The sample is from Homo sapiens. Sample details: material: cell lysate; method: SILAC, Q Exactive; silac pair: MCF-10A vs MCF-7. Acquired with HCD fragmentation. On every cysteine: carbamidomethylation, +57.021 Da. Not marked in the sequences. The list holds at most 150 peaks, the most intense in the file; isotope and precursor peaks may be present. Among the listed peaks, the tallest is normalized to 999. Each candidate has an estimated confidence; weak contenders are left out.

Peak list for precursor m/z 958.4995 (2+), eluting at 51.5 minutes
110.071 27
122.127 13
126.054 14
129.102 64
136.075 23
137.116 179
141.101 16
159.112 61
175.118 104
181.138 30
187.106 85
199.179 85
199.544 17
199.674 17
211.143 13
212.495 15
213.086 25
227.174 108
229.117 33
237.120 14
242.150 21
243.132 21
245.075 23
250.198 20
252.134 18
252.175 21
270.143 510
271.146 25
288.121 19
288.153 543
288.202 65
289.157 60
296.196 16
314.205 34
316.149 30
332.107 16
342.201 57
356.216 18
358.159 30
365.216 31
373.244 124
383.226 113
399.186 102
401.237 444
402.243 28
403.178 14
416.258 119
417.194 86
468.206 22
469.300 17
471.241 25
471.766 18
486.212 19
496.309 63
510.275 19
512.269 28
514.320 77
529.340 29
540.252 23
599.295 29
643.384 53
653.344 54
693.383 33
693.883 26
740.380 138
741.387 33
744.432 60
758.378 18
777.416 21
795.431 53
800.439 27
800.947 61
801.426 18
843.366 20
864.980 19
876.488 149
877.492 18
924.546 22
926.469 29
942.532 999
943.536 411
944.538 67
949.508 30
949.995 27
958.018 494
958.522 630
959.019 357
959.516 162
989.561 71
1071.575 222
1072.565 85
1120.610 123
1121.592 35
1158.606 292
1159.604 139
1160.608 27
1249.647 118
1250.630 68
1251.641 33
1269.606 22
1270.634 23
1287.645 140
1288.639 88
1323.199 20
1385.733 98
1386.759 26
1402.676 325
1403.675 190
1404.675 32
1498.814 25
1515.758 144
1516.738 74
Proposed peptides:
- SSILIDESEPTTNIQIR: 99%
Elemental formula: C81H138N22O31; Monoisotopic mass: 1914.9898 Da; Explained intensity: 59%; Bond coverage: 13 of 16; From protein: NSFL1 cofactor p47 (NSFL1C, Q9UNZ2); Protein's organism: Homo sapiens; Order not fixed by the main ion series: S1-I3, P10-T11
Peak assignments: 175.118 is y1, 199.179 is int. IL-CO, 227.174 is int. IL, 229.117 is int. ID, 242.150 is int. IQ, 245.075 is int. DE, 270.143 is b3-H2O, 271.146 is b3-H2O isotope, 288.153 is b3, 288.202 is y2, 289.157 is b3 isotope, 296.196 is int. SIL-H2O, 314.205 is int. SIL, 332.107 is int. DES, 342.201 is int. LID, 358.159 is int. IDE, 373.244 is a4, 383.226 is b4-H2O, 401.237 is b4, 402.243 is b4 isotope, 416.258 is y3, 471.241 is int. LIDE, 471.766 is y8(2+), 496.309 is b5-H2O, 514.320 is b5, 529.340 is y4, 643.384 is y5, 740.380 is b7-H2O, 741.387 is b7-H2O isotope, 744.432 is y6, 942.532 is y8, 943.536 is y8 isotope, 944.538 is y8 2nd isotope, 1071.575 is y9, 1158.606 is y10, 1159.604 is y10 isotope, 1160.608 is y10 2nd isotope, 1270.634 is y11-NH3, 1287.645 is y11, 1288.639 is y11 isotope, 1402.676 is y12, 1403.675 is y12 isotope, 1404.675 is y12 2nd isotope, 1515.758 is y13